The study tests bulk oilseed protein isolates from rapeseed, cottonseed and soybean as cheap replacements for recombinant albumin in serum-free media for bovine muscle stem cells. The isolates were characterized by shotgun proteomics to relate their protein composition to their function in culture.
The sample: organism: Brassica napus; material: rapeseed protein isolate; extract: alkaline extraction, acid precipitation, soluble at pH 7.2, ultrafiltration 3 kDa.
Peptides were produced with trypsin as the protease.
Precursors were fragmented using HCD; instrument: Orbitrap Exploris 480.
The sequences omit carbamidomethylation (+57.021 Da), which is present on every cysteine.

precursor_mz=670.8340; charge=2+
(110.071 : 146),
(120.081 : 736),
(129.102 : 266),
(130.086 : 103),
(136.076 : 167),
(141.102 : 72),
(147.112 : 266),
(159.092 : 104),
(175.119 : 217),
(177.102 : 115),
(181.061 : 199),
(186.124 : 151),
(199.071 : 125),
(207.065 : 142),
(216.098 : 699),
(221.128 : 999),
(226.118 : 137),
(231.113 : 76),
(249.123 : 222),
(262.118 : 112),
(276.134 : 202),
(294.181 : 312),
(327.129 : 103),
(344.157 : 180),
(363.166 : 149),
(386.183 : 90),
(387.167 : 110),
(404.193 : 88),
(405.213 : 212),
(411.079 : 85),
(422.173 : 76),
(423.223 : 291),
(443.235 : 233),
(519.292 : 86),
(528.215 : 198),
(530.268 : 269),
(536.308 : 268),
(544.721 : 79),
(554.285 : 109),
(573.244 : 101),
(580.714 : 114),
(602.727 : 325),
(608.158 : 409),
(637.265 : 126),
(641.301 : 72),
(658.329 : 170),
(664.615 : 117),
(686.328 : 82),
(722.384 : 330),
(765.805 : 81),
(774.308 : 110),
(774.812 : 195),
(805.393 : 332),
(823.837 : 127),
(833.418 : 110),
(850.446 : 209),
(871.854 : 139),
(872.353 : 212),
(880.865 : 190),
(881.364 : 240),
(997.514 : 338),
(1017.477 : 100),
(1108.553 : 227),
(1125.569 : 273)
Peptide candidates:
- SQQFQWIEFK	firm
PTMs: none | Elemental formula: C64H89N15O17 | Error: -2.0 ppm | Share of listed intensity explained: 41% | Backbone bonds with an ion: 8 of 9 | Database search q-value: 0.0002 | Observed mass: 1339.653 Da | Specificity: one end was not made by the enzyme | Order taken from the database: S1-Q2
What each peak is: 120.08: Imm-F, 129.10: y1-H2O, 130.09: y1-NH3, 147.11: y1, 159.09: Imm-W, 199.07: b2-NH3, 216.10: b2, 294.18: y2, 327.13: b3-NH3, 344.16: b3, 404.19: internal QQF, 405.21: y3-H2O, 423.22: y3, 536.31: y4, 554.29: y8-H2O++, 722.38: y5, 833.42: y6-NH3, 850.45: y6, 997.51: y7, 1108.55: y8-NH3, 1125.57: y8